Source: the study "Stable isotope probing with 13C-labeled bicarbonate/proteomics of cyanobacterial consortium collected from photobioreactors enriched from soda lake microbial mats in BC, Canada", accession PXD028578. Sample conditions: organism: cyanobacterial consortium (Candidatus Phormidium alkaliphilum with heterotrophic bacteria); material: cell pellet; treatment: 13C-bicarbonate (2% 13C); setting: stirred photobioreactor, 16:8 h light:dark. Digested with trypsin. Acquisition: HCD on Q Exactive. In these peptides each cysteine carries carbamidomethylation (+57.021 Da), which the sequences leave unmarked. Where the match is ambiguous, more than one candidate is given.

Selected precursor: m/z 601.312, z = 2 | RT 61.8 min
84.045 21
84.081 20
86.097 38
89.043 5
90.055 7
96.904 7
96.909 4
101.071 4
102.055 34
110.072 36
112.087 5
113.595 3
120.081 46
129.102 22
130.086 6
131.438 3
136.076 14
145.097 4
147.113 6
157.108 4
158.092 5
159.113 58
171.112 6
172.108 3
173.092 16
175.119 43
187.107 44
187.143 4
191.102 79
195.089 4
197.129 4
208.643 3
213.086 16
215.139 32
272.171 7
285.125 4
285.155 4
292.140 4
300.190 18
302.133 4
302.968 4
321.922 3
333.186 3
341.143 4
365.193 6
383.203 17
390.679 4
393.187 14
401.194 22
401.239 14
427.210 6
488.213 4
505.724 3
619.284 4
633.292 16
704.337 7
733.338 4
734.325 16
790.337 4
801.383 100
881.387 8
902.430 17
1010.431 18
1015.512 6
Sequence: SVLTPAGQDSAR
Conf.: 99%
Formula: C49H84N16O19
Backbone bonds with an ion: 7 of 11
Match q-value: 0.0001
Neutral mass: 1200.609 Da
Assignments: 175.119 = y1 | 333.186 = y3 | 633.292 = y6 | 704.337 = y7 | 801.383 = y8 | 401.194 = y8++ | 902.430 = y9 | 1015.512 = y10 | 187.107 = b2 | 300.190 = b3 | 401.239 = b4 | 157.108 = y1-H2O | 158.092 = y1-NH3 | 159.113 = a2 | 187.143 = LT-CO internal | 197.129 = LT-H2O internal | 215.139 = LT internal | 84.045 = immonium Q-NH3 | 86.097 = immonium L/I | 101.071 = immonium Q | 112.087 = immonium R-NH3